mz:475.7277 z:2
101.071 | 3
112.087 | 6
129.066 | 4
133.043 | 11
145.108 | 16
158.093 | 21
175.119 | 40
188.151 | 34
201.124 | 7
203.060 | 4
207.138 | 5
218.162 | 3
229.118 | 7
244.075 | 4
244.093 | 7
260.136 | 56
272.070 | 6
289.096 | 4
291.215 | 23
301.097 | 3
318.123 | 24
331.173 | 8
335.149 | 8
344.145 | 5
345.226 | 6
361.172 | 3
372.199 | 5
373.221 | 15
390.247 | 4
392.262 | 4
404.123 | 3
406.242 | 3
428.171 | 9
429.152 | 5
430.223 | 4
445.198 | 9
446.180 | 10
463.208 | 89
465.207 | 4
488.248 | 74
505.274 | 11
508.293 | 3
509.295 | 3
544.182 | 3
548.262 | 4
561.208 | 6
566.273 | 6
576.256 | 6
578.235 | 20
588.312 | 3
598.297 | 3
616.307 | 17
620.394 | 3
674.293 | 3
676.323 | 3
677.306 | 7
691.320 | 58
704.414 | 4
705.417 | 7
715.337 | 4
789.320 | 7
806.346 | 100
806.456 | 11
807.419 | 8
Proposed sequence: [+144.1021]-DIDGAC[+57.0215]R
Confidence in the match: 75%
Other candidates: n/a
Fragment annotation: GA-CO internal at 101.071 | immonium R-NH3 at 112.087 | GA internal at 129.066 | immonium C(cam) at 133.043 | tag ion at 145.108 | y1-NH3 at 158.093 | y1 at 175.119 | ID-CO internal at 201.124 | ID internal at 229.118 | DGA internal at 244.093 | b1 at 260.136 | GAC[+57.0215] internal at 289.096 | y2-NH3 at 318.123 | y2 at 335.149 | a2 at 345.226 | b2 at 373.221 | DGAC[+57.0215] internal at 404.123 | y4-H2O at 445.198 | y4-NH3 at 446.180 | y4 at 463.208 | b3 at 488.248 | y5-NH3 at 561.208 | y5 at 578.235 | a5 at 588.312 | b5-H2O at 598.297 | b5 at 616.307 | y6-NH3 at 674.293 | y6 at 691.320

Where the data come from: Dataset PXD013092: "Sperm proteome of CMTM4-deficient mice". Sample origin: Mus musculus. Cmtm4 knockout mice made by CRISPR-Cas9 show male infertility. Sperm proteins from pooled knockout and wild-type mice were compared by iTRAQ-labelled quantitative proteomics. Experimental condition: material: sperm; itraq mix: Cmtm4 knockout and wild type. The digest was prepared with trypsin. Spectrometer: Q Exactive.